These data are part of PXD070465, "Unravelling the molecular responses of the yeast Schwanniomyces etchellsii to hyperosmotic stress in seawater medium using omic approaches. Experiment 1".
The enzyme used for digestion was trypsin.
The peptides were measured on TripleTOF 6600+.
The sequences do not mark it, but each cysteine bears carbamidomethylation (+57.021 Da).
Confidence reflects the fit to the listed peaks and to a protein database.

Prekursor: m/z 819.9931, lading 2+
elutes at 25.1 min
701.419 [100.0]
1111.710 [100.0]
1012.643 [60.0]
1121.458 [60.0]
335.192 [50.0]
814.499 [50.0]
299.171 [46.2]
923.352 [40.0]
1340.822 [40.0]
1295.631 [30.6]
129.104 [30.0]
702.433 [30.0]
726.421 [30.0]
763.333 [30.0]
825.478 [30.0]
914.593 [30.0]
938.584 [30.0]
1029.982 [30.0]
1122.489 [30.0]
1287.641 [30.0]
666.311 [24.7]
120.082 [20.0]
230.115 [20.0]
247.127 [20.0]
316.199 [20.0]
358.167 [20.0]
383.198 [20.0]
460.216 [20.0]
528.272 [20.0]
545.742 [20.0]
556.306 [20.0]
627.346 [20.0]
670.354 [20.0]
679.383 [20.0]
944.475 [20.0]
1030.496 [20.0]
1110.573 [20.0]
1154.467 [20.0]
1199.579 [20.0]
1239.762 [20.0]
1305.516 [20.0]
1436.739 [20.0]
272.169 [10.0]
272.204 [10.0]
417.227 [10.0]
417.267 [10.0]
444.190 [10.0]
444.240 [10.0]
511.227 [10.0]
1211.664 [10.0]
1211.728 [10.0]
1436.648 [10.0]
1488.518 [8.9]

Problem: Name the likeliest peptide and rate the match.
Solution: VAQTQVVVIPVGLTSK (confidence 99%)

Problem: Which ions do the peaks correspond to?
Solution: 335.192 (y3+), 701.419 (y7+), 814.499 (y8+), 1012.643 (y10+), 1111.710 (y11+), 1239.762 (y12+), 1340.822 (y13+), 299.171 (b3+), 528.272 (b5+), 627.346 (b6+), 726.421 (b7+), 825.478 (b8+), 938.584 (b9+), 129.104 (y1-H2O+), 383.198 (b4-NH3+), 230.115 (int(QT))

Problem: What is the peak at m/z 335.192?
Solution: m/z 335.192 is labelled y3+, which refers to the last 3 residues (TSK), charge 1+.